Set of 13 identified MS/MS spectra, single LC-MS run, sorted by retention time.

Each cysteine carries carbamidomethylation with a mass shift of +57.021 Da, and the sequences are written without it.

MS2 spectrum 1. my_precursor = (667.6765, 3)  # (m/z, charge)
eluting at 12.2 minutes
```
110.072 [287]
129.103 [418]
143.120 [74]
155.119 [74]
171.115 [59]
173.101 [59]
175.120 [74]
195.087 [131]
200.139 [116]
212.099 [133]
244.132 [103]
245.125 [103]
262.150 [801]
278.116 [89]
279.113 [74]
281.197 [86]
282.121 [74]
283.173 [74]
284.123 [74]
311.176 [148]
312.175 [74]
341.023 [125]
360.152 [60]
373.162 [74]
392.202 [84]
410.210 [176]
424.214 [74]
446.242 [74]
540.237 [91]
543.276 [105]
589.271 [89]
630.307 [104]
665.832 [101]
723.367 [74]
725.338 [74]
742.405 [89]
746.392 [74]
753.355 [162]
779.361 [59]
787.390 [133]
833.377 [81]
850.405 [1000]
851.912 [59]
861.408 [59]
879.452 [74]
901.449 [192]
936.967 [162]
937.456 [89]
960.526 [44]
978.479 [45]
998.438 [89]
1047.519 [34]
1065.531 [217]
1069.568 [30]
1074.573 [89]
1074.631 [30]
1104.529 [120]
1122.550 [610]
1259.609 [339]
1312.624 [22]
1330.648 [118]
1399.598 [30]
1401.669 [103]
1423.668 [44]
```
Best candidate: KAVETAAAHGSKPNVYDSR
Chance of being right: 99%
Mods: none
Calculated mass: 2000.0076 Da
Precursor mass error: +0.1 ppm
Bonds covered: 14 of 18
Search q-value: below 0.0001
Source protein: Protein-glutamine gamma-glutamyltransferase K (TGM1, P22758)
Protein's organism: Oryctolagus cuniculus
Annotated peaks:
ion	m/z
y1	175.120
y2	262.150
y4	540.237
y6	753.355
y7	850.405
y9	1065.531
y10	1122.550
y11	1259.609
y11++	630.307
y12	1330.648
y12++	665.832
y13	1401.669
y15++	787.390
y16++	851.912
y17++	901.449
y18++	936.967
b2	200.139
b8	742.405
b9	879.452
y2-NH3	245.125
y3-NH3	360.152
y7-NH3	833.377
y9-H2O	1047.519
y10-H2O	1104.529
y12-H2O	1312.624
b3-H2O	281.197
int. HG	195.087
int. HGS	282.121
Imm-H	110.072

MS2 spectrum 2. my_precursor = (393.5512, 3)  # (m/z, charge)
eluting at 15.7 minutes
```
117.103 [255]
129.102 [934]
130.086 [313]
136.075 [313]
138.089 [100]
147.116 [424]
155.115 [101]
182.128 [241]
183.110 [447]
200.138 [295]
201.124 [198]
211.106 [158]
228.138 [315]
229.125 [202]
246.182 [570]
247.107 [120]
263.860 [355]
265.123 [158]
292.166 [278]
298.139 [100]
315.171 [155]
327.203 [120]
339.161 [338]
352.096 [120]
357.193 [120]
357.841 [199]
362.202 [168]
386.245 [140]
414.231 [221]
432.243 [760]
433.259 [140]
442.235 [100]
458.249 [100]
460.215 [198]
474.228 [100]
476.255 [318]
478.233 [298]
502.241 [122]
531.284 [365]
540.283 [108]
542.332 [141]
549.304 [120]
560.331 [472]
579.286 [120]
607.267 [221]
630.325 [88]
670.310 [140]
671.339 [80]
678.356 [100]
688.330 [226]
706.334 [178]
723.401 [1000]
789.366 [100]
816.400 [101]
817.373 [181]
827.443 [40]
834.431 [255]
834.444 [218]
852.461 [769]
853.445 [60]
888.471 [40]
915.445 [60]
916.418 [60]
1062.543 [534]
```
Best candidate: VQVEYKGEVK
Chance of being right: 99%
Mods: none
Calculated mass: 1177.6343 Da
Precursor mass error: -2.1 ppm
Bonds covered: 8 of 9
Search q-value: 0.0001
Source protein: Heat shock-related 70 kDa protein 2 (HSPA2, G1T1V9)
Protein's organism: Oryctolagus cuniculus
Annotated peaks:
ion	m/z
y1	147.116
y2	246.182
y4	432.243
y5	560.331
y6	723.401
y6++	362.202
y7	852.461
y8++	476.255
y9++	540.283
b2	228.138
b3	327.203
y1-H2O	129.102
y1-NH3	130.086
y4-H2O	414.231
y5-H2O	542.332
y7-H2O	834.431
y9-NH3	1062.543
y9-H2O++	531.284
b2-NH3	211.106
b8-H2O	915.445
a2	200.138
int. YK	292.166
Imm-Y	136.075

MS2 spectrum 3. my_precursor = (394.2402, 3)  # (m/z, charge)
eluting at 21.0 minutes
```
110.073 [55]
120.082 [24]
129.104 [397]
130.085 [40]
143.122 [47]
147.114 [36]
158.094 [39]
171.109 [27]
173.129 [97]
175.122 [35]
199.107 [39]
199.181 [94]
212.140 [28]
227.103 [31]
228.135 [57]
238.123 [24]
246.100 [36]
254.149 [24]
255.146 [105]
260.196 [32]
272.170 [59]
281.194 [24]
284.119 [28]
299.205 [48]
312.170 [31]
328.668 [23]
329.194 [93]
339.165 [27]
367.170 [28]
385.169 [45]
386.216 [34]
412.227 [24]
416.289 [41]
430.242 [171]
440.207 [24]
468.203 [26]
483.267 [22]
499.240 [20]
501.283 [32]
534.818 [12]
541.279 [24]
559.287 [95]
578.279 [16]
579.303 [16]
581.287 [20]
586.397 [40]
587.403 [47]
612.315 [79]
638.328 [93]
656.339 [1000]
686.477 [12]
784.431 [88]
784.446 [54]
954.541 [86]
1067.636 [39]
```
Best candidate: IIGLKPEGTPR
Chance of being right: 98%
Mods: none
Calculated mass: 1179.6976 Da
Precursor mass error: +1.0 ppm
Bonds covered: 7 of 10
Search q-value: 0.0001
Source protein: Sodium/potassium-transporting ATPase subunit beta-3 (ATP1B3, Q9GLC3)
Protein's organism: Oryctolagus cuniculus
Annotated peaks:
ion	m/z
y2	272.170
y4	430.242
y5	559.287
y6	656.339
y6++	328.668
y7	784.431
y9	954.541
y10	1067.636
y1-NH3	158.094
y2-NH3	255.146
y4-H2O	412.227
y5-H2O	541.279
y6-H2O	638.328
a2	199.181
int. TP	199.107
int. PE	227.103

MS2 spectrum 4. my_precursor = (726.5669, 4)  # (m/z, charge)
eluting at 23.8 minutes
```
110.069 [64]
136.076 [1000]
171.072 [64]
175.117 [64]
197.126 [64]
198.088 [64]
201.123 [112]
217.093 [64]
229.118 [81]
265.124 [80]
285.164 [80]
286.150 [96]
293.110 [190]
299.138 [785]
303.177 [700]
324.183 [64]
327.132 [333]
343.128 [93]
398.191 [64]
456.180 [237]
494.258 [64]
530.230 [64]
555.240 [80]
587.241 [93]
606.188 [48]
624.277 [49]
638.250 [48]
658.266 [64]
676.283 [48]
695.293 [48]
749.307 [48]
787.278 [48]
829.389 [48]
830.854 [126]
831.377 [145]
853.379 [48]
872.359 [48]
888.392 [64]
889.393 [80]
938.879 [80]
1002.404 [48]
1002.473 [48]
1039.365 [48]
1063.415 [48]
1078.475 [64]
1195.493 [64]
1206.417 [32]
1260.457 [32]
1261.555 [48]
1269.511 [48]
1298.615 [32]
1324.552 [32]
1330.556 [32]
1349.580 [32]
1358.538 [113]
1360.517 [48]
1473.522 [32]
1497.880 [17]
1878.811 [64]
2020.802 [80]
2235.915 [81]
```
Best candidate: YYEVLGSAGSTDYNNNHEGREEDQR
Chance of being right: 90%
Mods: none
Calculated mass: 2902.2390 Da
Precursor mass error: -0.2 ppm
Bonds covered: 12 of 24
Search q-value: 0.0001
Source protein: Large proline-rich protein BAG6 (BAG6, G1SU30)
Protein's organism: Oryctolagus cuniculus
Annotated peaks:
ion	m/z
y1	175.117
y2	303.177
y5	676.283
y7	889.393
y12++	749.307
y13++	830.854
y15++	938.879
y17	2020.802
y20	2235.915
b2	327.132
b3	456.180
b4	555.240
y2-H2O	285.164
y2-NH3	286.150
y4-NH3	530.230
y4-H2O++	265.124
y5-H2O	658.266
y17-NH3++	1002.404
a2	299.138
int. EV-CO	201.123
int. EV	229.118
int. YE	293.110
Imm-H	110.069
Imm-Y	136.076

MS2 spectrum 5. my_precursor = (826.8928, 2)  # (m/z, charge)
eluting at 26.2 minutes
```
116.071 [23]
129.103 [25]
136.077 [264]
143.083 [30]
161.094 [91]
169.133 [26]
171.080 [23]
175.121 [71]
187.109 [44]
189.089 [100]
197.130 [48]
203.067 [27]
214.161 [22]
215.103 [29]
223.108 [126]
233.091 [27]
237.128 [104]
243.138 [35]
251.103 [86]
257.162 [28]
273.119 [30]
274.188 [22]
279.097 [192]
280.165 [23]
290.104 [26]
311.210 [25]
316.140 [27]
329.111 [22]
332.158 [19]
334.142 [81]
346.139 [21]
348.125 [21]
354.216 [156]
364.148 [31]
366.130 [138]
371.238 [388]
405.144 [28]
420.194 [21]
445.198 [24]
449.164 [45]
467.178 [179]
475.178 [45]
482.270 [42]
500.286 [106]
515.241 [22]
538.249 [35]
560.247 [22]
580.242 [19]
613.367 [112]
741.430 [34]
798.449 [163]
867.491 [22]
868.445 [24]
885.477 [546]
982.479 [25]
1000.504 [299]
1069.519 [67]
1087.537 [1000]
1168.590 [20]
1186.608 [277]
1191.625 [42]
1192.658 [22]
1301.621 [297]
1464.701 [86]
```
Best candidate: TSYDVSDSGQLEPVR
Chance of being right: 99%
Mods: none
Calculated mass: 1651.7689 Da
Precursor mass error: +1.3 ppm
Bonds covered: 13 of 14
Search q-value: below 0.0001
Source protein: ATP-dependent 6-phosphofructokinase (PFKP, U3KNG6)
Protein's organism: Oryctolagus cuniculus
Annotated peaks:
ion	m/z
y1	175.121
y2	274.188
y3	371.238
y4	500.286
y5	613.367
y6	741.430
y7	798.449
y8	885.477
y9	1000.504
y10	1087.537
y11	1186.608
y12	1301.621
y13	1464.701
b2	189.089
b4	467.178
y2-NH3	257.162
y3-NH3	354.216
y4-H2O	482.270
y8-NH3	868.445
y9-H2O	982.479
y10-H2O	1069.519
y11-H2O	1168.590
b2-H2O	171.080
b3-H2O	334.142
b4-H2O	449.164
a2	161.094
int. PV-CO	169.133
int. VS	187.109
int. PV	197.130
int. SD	203.067
int. DV	215.103
int. SY-CO	223.108
int. SY-H2O	233.091
int. SY	251.103
int. SGQ	273.119
int. YD	279.097
int. SYD	366.130
Imm-Y	136.077

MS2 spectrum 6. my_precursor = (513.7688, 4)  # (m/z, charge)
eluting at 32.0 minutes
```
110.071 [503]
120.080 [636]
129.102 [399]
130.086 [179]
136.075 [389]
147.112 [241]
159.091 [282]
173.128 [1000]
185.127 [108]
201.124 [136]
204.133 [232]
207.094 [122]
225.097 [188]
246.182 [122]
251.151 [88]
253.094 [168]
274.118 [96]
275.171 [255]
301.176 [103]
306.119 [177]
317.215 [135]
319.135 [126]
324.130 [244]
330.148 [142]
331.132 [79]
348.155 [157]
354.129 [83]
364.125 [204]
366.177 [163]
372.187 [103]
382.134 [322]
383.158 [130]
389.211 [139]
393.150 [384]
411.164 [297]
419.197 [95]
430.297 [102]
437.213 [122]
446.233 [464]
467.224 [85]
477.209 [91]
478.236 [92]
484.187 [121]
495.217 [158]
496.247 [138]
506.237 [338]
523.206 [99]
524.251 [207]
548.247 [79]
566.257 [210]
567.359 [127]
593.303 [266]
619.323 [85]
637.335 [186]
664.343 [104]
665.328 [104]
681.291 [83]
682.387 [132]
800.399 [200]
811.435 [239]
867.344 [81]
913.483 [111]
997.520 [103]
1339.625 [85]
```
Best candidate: GEHSILYLKPSYAFGNAGK
Chance of being right: 99%
Mods: none
Calculated mass: 2051.0476 Da
Precursor mass error: -0.7 ppm
Bonds covered: 13 of 18
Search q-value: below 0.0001
Source protein: Peptidyl-prolyl cis-trans isomerase FKBP4 (FKBP4, P27124)
Protein's organism: Oryctolagus cuniculus
Annotated peaks:
ion	m/z
y1	147.112
y2	204.133
y3	275.171
y4	389.211
y5	446.233
y6	593.303
y7	664.343
b3	324.130
b4	411.164
b5	524.251
b6	637.335
b7	800.399
b8	913.483
y1-H2O	129.102
y1-NH3	130.086
y4-NH3	372.187
b3-H2O	306.119
b4-H2O	393.150
b5-H2O	506.237
b6-H2O	619.323
a5	496.247
int. SI-CO	173.128
int. SI	201.124
int. HS	225.097
int. PSY-H2O	330.148
int. PSY	348.155
int. EHSI	467.224
int. PSYAF	566.257
Imm-H	110.071
Imm-F	120.080
Imm-Y	136.075

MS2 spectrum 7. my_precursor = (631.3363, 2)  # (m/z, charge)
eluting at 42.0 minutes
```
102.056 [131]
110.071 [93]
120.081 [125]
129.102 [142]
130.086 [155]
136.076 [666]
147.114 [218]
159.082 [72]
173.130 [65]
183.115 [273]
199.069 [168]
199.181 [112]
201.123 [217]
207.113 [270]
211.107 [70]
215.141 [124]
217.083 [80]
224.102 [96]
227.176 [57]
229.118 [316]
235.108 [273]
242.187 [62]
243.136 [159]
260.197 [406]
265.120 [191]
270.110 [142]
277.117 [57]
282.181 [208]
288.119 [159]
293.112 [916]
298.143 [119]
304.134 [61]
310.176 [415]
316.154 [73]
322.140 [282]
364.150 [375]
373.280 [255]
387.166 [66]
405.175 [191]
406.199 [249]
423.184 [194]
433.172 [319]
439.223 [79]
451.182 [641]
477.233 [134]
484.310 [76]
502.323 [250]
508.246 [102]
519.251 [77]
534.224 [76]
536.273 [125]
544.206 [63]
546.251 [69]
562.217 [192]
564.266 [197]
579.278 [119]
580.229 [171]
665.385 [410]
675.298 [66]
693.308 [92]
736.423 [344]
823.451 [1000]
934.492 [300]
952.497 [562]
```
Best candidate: (pyro)-QVVESAYEIIK
Chance of being right: 99%
Mods: cyclisation to pyroglutamate on the N-terminus
Calculated mass: 1260.6602 Da
Precursor mass error: -1.7 ppm
Bonds covered: 9 of 10
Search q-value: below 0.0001
Source protein: L-lactate dehydrogenase (LDHC, G1TIS1)
Protein's organism: Oryctolagus cuniculus
Annotated peaks:
ion	m/z
y1	147.114
y2	260.197
y3	373.280
y4	502.323
y5	665.385
y6	736.423
y7	823.451
y8	952.497
b2	211.107
b3	310.176
b4	439.223
y1-H2O	129.102
y1-NH3	130.086
y2-H2O	242.187
y4-H2O	484.310
y8-H2O	934.492
b5-H2O	508.246
b6-H2O	579.278
a2	183.115
a3	282.181
int. ES-H2O	199.069
int. II-CO	199.181
int. VE-CO	201.123
int. AY-CO	207.113
int. EI-CO	215.141
int. ES	217.083
int. II	227.176
int. VE	229.118
int. AY	235.108
int. EI	243.136
int. YE-CO	265.120
int. ESA-H2O	270.110
int. ESA	288.119
int. YE	293.112
int. SAY	322.140
int. AYE	364.150
int. YEI	406.199
int. ESAY	451.182
int. AYEI	477.233
Imm-E	102.056
Imm-Y	136.076

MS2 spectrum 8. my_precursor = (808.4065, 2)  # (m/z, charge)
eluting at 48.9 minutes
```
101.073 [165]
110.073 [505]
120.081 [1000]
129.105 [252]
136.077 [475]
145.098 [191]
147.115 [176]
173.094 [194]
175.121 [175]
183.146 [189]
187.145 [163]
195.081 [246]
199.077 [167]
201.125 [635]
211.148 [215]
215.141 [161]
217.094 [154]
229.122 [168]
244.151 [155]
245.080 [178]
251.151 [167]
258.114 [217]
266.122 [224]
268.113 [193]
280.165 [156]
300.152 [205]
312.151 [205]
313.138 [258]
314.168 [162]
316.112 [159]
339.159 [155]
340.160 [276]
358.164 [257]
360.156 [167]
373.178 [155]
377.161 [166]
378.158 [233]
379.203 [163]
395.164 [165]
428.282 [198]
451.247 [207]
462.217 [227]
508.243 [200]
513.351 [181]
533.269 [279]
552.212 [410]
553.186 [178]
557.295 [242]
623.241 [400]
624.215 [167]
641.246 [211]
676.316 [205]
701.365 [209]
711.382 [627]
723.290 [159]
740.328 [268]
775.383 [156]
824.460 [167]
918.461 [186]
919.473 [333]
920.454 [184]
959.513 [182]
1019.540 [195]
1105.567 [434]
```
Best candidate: DLADELALVDVAEDK
Chance of being right: 90%
Mods: none
Calculated mass: 1614.7988 Da
Precursor mass error: -0.2 ppm
Bonds covered: 7 of 14
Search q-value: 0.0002
Source protein: L-lactate dehydrogenase (LDHC, G1TIS1)
Protein's organism: Oryctolagus cuniculus
Annotated peaks:
ion	m/z
y1	147.115
y4	462.217
y6	676.316
y7	775.383
y9	959.513
b2	229.122
b3	300.152
y3-H2O	373.178
a2	201.125

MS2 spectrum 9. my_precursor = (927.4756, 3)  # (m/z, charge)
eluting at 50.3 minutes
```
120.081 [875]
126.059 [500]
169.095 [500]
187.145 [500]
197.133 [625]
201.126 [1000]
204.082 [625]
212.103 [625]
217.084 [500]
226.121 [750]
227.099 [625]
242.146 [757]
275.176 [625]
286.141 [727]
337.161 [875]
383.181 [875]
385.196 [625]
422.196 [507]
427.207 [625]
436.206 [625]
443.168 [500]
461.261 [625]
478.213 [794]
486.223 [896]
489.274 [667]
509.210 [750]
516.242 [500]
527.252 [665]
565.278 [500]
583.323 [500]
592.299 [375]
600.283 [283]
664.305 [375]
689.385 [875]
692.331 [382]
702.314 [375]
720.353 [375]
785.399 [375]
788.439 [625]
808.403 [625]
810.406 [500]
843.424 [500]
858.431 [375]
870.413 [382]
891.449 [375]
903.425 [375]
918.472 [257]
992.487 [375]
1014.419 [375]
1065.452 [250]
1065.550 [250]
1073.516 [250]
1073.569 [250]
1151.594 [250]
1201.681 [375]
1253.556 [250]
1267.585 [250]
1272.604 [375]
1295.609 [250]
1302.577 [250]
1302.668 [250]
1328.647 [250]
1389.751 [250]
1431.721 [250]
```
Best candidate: LQYFGQALSGGQDLTQDGLVDLSVGAK
Chance of being right: 90%
Mods: none
Calculated mass: 2779.4028 Da
Precursor mass error: +0.8 ppm
Bonds covered: 8 of 26
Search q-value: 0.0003
Source protein: Integrin subunit alpha M (ITGAM, A0A5F9C476)
Protein's organism: Oryctolagus cuniculus
Annotated peaks:
ion	m/z
y5	461.261
y7	689.385
y8	788.439
y11	1073.569
y13	1302.668
y17++	858.431
b2	242.146
b7	808.403
y2-NH3	201.126
Imm-F	120.081

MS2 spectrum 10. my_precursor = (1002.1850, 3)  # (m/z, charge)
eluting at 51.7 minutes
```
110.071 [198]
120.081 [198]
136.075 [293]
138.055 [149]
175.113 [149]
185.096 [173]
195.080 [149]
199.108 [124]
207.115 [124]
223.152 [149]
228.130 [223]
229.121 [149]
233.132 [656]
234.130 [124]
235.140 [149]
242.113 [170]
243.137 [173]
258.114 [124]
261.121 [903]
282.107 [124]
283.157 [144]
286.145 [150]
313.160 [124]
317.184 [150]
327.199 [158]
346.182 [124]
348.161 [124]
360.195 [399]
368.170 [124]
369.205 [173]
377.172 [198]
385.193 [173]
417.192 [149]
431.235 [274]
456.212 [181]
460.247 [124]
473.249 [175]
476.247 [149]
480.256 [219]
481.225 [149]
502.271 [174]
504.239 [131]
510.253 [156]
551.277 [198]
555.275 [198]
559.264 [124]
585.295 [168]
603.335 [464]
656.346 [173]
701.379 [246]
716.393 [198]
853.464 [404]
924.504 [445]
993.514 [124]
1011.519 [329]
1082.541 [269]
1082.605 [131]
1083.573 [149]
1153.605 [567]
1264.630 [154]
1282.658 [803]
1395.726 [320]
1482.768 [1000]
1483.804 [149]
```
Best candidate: AVGSPYVVESTGVYLSLEAASAHITAGAQR
Chance of being right: 90%
Mods: none
Calculated mass: 3003.5302 Da
Precursor mass error: +1.0 ppm
Bonds covered: 11 of 29
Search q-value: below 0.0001
Source protein: Glyceraldehyde-3-phosphate dehydrogenase, testis-specific (GAPDHS, A0A5F9C381)
Protein's organism: Oryctolagus cuniculus
Annotated peaks:
ion	m/z
y4	431.235
y5	502.271
y7	716.393
y8	853.464
y9	924.504
y10	1011.519
y12	1153.605
y13	1282.658
y14	1395.726
y15	1482.768
b3	228.130
y10-H2O	993.514
y13-H2O	1264.630
b7-H2O	656.346
int. GSP	242.113
Imm-H	110.071
Imm-Y	136.075

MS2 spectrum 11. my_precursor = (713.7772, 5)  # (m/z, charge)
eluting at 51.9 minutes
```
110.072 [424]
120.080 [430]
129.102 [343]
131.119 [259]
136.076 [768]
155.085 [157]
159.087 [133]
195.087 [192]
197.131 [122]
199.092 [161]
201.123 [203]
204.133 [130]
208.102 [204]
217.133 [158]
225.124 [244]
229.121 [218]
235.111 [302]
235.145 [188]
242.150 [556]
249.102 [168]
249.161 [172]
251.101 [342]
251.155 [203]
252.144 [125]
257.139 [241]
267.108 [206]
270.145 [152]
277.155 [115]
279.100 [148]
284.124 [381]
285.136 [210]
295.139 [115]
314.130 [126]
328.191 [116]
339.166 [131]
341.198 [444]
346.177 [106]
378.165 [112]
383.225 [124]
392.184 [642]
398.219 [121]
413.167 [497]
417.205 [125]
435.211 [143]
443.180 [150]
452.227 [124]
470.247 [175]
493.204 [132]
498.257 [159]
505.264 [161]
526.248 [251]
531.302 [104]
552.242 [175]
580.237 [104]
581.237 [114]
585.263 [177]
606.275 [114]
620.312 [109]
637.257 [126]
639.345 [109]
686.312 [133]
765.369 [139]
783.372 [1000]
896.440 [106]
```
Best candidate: LQLDYVDLYIIHFPTALKPGEEIIPTDEHGK
Chance of being right: 90%
Mods: none
Calculated mass: 3563.8552 Da
Precursor mass error: -1.6 ppm
Bonds covered: 8 of 30
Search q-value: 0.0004
Annotated peaks:
ion	m/z
y2	204.133
y3	341.198
y5	585.263
y6	686.312
y7	783.372
y7++	392.184
y8	896.440
y9++	505.264
b2	242.150
y1-H2O	129.102
y4-H2O	452.227
b2-NH3	225.124
int. PTA	270.145
int. PGE	284.124
int. FPT	346.177
int. DYV	378.165
int. IHF	398.219
int. PGEE	413.167
int. PTDE	443.180
int. PGEEI	526.248
int. PTDEH	580.237
int. PTDEHG	637.257
Imm-H	110.072
Imm-F	120.080
Imm-Y	136.076

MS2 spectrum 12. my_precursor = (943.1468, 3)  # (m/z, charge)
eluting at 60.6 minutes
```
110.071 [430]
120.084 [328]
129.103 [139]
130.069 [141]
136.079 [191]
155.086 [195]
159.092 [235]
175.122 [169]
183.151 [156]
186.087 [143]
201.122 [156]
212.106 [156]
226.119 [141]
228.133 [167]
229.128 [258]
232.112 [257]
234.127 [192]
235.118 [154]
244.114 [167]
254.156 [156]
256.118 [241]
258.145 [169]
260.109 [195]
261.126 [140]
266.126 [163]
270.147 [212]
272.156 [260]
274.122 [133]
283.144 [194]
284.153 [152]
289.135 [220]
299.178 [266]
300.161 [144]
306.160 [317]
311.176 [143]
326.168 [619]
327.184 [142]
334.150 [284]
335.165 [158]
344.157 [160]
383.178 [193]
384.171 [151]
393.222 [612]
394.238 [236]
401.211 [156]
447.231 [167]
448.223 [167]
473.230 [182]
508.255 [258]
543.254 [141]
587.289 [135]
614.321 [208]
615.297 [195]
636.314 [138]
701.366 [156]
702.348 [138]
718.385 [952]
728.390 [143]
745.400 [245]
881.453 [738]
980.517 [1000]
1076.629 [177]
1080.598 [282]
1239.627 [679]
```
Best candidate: WFLANLASGGAAGATSLCVVYPLDFAR
Chance of being right: 90%
Mods: only the fixed ones
Calculated mass: 2826.4163 Da
Precursor mass error: +0.8 ppm
Bonds covered: 11 of 26
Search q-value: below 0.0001
Source protein: ADP/ATP translocase (SLC25A31, G1T9T8)
Protein's organism: Oryctolagus cuniculus
Annotated peaks:
ion	m/z
y1	175.122
y3	393.222
y4	508.255
y5++	311.176
y6	718.385
y7	881.453
y8	980.517
y10	1239.627
b2	334.150
b3	447.231
b6	745.400
y2-NH3	229.128
y6-NH3	701.366
b5-H2O	614.321
b5-NH3	615.297
b6-NH3	728.390
a2	306.160
int. AN	186.087
int. SL	201.122
int. NL	228.133
int. LC	274.122
int. PLD	326.168
Imm-F	120.084
Imm-Y	136.079
Imm-W	159.092

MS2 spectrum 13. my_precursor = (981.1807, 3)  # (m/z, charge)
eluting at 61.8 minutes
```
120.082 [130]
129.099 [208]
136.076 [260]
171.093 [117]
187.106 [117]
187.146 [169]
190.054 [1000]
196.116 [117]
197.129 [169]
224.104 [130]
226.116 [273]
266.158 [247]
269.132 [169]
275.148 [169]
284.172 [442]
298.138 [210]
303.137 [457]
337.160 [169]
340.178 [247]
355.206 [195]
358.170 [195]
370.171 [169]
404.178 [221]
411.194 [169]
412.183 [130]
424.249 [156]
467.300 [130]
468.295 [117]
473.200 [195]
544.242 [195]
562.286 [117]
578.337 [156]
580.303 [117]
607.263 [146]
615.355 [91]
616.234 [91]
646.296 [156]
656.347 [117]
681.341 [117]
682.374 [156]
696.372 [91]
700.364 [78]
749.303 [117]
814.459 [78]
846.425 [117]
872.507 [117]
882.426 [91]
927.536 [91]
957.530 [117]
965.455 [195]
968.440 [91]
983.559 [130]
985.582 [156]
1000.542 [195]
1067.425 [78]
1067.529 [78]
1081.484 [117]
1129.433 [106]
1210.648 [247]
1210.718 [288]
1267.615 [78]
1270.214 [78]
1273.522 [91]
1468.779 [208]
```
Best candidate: (ac)-M(ox)ITSAAGIISLLDEEEPQLKEFALHK
Chance of being right: 90%
Mods: acetylation on the N-terminus and oxidation on M1
Calculated mass: 2940.5154 Da
Precursor mass error: +1.6 ppm
Bonds covered: 10 of 25
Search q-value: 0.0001
Source protein: 26S proteasome non-ATPase regulatory subunit 1 (PSMD1, A0A5F9DAT4)
Protein's organism: Oryctolagus cuniculus
Annotated peaks:
ion	m/z
y2	284.172
y4	468.295
y5	615.355
y7	872.507
y8	985.582
y10	1210.718
y12	1468.779
b1	190.054
b2	303.137
b3	404.178
b4-H2O	473.200
b5-H2O	544.242
int. PQLK	467.300
Imm-F	120.082

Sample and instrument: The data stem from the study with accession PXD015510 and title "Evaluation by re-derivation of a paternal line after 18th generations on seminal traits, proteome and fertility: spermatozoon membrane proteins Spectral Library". The sample was taken from Oryctolagus cuniculus cuniculus. The study asks whether 18 generations of selection for daily growth in a paternal rabbit line changed seminal traits, seminal plasma and sperm proteome, and fertility, comparing two groups re-derived from vitrified embryos. This dataset is the spectral library for spermatozoon membrane proteins, built from a pool of all membrane samples. Pooled sperm membrane protein extracts resolved by 1D SDS-PAGE, 5 gel slices in-gel trypsin digested; nanoLC C18 30-min gradient on TripleTOF 5600, data-dependent acquisition for SWATH spectral library. Experimental condition: strain: paternal line R; material: spermatozoa. Proteolysis was carried out with trypsin. The mass spectrometer was TripleTOF 5600.